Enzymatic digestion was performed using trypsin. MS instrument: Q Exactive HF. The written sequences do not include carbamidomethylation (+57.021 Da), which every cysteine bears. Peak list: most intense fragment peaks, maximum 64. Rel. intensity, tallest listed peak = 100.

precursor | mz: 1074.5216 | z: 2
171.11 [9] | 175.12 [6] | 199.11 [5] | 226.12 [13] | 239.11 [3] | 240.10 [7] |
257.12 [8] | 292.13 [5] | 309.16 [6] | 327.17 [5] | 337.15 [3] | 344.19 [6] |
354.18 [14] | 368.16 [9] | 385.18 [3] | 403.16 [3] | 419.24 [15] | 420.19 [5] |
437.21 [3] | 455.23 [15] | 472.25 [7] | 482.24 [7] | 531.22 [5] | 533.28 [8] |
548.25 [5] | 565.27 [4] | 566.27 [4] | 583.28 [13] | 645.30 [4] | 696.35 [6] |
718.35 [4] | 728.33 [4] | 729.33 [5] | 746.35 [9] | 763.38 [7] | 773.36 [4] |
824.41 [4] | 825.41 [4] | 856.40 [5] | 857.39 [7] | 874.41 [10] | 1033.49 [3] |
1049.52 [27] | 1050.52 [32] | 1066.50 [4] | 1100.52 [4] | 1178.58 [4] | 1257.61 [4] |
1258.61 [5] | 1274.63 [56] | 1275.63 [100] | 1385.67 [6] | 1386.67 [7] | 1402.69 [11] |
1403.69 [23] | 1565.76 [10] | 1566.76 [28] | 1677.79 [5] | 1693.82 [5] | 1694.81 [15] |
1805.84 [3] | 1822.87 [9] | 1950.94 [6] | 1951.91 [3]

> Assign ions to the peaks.
y1 at 175.12, y3 at 419.24, y4 at 533.28, y5 at 696.35, y6 at 824.41, y8 at 1049.52, y10 at 1274.63, y11 at 1402.69, y12 at 1565.76, y13 at 1693.82, b2 at 199.11, b3 at 327.17, b4 at 455.23, b5 at 583.28, b6 at 746.35, b7 at 874.41, y10-NH3 at 1257.61, y11-NH3 at 1385.67, b3-H2O at 309.16, b4-H2O at 437.21, b5-H2O at 565.27, b6-H2O at 728.33, b7-H2O at 856.40, a2 at 171.11, a6 at 718.35, int(PQ) at 226.12, int(QQ) at 257.12, int(QY) at 292.13, int(PQQ) at 354.18, int(QQQ) at 385.18, int(QQY) at 420.19, int(PQQQ) at 482.24, int(QQQY) at 548.25, int(PQQQY) at 645.30, int(PQQQYQ) at 773.36, y6 M+1 at 825.41, y8 M+1 at 1050.52, y10-NH3 M+1 at 1258.61, y11-NH3 M+1 at 1386.67

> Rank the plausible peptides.
TPQQQYQPQPQQYNPFR
Match probability: 0.99